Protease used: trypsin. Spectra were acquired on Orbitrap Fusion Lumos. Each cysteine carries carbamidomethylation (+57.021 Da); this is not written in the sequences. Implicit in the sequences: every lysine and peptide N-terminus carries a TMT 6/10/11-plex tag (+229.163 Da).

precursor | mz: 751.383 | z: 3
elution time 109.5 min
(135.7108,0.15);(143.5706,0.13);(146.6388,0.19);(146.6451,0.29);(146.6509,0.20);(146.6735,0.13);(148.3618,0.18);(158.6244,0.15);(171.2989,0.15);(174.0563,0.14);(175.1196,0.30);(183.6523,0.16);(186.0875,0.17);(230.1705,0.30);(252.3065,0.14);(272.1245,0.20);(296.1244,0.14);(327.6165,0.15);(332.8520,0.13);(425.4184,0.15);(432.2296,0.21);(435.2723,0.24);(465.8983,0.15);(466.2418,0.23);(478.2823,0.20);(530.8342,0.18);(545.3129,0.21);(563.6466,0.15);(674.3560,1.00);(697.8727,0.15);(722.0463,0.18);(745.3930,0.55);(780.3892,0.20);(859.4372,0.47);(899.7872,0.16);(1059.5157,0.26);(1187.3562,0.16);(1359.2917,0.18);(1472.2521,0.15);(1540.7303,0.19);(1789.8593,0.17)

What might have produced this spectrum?
SDLEANAEALTQETDFLR (99%)

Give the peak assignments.
mz,ion
175.1196,y1
230.1705,whole tag
272.1245,AEA internal
432.2296,b2
435.2723,y3
545.3129,b3
674.3560,b4
745.3930,b5
780.3892,y6
859.4372,b6
1059.5157,b8

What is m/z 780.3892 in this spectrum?
m/z 780.3892 is y6: the last 6 residues (ETDFLR), charge 1+.

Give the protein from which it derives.
Keratin, type II cuticular Hb1 (Krt81, Q9ERE2), residues 223 to 240; it is shared, with other genes numbering 3.

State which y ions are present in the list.
y1, y3 and y6.